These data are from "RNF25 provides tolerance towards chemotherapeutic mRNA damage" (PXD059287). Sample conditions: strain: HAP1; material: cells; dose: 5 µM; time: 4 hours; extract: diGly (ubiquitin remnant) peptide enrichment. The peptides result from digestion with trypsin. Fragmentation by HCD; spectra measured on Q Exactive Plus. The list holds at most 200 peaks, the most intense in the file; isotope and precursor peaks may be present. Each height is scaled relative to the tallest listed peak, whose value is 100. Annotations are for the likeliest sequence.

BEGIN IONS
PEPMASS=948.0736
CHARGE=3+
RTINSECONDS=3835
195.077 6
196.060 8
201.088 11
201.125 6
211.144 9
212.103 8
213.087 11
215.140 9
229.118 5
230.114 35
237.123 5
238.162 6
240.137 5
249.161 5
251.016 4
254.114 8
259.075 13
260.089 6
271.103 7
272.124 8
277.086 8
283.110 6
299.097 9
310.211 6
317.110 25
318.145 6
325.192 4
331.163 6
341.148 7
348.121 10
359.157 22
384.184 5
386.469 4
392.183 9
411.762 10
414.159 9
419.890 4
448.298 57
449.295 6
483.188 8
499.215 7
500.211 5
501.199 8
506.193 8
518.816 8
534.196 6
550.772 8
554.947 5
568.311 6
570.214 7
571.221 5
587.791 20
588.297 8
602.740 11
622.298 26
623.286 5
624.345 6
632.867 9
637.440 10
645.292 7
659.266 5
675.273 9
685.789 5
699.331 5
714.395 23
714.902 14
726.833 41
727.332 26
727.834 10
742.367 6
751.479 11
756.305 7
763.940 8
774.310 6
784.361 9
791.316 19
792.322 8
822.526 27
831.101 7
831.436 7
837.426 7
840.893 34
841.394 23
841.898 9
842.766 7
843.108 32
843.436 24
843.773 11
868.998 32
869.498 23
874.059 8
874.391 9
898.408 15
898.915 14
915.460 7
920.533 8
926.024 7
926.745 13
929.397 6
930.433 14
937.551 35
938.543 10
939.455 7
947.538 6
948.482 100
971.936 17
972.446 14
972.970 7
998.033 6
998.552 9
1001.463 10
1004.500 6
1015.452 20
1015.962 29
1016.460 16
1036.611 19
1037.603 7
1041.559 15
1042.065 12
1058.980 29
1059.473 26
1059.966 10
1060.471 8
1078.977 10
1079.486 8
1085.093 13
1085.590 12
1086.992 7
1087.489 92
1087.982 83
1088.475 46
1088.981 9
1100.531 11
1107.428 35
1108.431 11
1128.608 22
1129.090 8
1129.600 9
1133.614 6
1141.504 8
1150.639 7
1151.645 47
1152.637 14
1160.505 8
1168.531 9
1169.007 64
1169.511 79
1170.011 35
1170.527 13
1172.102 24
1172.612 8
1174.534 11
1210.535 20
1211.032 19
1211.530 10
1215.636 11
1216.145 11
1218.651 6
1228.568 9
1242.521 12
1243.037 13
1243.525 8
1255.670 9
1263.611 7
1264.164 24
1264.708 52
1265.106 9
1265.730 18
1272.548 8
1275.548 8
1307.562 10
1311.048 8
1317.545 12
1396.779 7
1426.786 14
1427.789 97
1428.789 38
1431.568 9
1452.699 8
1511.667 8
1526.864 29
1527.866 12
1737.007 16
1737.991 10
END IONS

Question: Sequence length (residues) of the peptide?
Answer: It contains 23 residues.

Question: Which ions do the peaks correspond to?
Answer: 622.30 [y4], 587.79 [y8++], 645.29 [y9++ +D], 726.83 [y10++ +Y], 784.36 [y11++ +D], 840.89 [y12++ +L], 898.41 [y13++ +D], 971.94 [y14++ +F], 1015.45 [y15++ +S], 1058.98 [y16++ +S], 1087.49 [y17++ +G], 1169.01 [y18++ +Y], 1242.52 [y19++ +M[Oxidation]], 230.11 [b3 +SAA], 359.16 [b4 +E], 506.19 [b5 +M[Oxidation]], 1275.55 [b12], 1272.55 [y9-NH3], 1078.98 [y17-NH3++], 1160.51 [y18-NH3++], 1210.54 [y19-CH4SO++], 212.10 [b3-H2O], 341.15 [b4-H2O], 1211.53 [b12-CH4SO], 331.16 [a4], 926.75 [precursor-CH4SO+++], 254.11 [AAE-H2O internal], 272.12 [AAE internal], 348.12 [AEM[Oxidation] internal], 392.18 [LDY internal], 588.30 [y8++ 13C], 727.33 [y10++ 13C], 727.83 [y10++ 13C2], 841.39 [y12++ 13C], 841.90 [y12++ 13C2], 898.92 [y13++ 13C], 972.45 [y14++ 13C], 1015.96 [y15++ 13C], 1016.46 [y15++ 13C2], 1059.47 [y16++ 13C], 1059.97 [y16++ 13C2], 1060.47 [y16++ 13C3], 1079.49 [y17-NH3++ 13C], 1087.98 [y17++ 13C], 1088.48 [y17++ 13C2], 1088.98 [y17++ 13C3], 1169.51 [y18++ 13C], 1170.01 [y18++ 13C2], 1211.03 [y19-CH4SO++ 13C]

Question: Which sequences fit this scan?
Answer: SAAEM[Oxidation]YGSSFDLDYDFQR[Label:13C(6)]DYYDR[Label:13C(6)], probability 0.99